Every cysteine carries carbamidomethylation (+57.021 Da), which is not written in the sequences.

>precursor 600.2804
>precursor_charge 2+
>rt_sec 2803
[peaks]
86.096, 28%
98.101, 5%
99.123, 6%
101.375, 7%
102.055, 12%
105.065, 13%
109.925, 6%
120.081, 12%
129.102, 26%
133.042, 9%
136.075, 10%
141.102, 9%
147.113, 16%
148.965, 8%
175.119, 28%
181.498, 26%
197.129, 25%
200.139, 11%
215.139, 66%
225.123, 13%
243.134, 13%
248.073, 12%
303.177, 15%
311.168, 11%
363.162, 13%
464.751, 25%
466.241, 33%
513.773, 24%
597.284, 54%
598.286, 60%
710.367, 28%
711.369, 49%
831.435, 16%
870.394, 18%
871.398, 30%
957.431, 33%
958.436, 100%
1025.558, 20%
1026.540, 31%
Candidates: {"ELSCIMYQR": 0.99}
Formula: C50H82N14O16S2; Monoisotopic mass: 1198.5475 Da; Share of listed intensity explained: 39%; Bond coverage: 7 of 8; Protein match: Bifunctional dihydrofolate reductase-thymidylate synthase (Q07422); Protein positions: 502-510; Protein's organism: Toxoplasma gondii; Order not shown by the fragments: E1-L2
Fragment assignments: 215.139 -> a2, 597.284 -> y4, 957.431 -> y7, 466.241 -> y3, 86.096 -> immonium L/I, 175.119 -> y1, 710.367 -> y5, 870.394 -> y6, 303.177 -> y2, 225.123 -> b2-H2O, 243.134 -> b2, 102.055 -> a1, 136.075 -> immonium Y, 133.042 -> immonium C(cam)

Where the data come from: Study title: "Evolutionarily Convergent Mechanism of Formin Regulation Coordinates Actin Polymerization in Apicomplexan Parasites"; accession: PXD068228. The sample under study is from Toxoplasma gondii ME49. Experimental condition: strain: ME49; extract: in-gel tryptic digest. Protease for the digest: trypsin. The experiment used Orbitrap Eclipse as its mass spectrometer.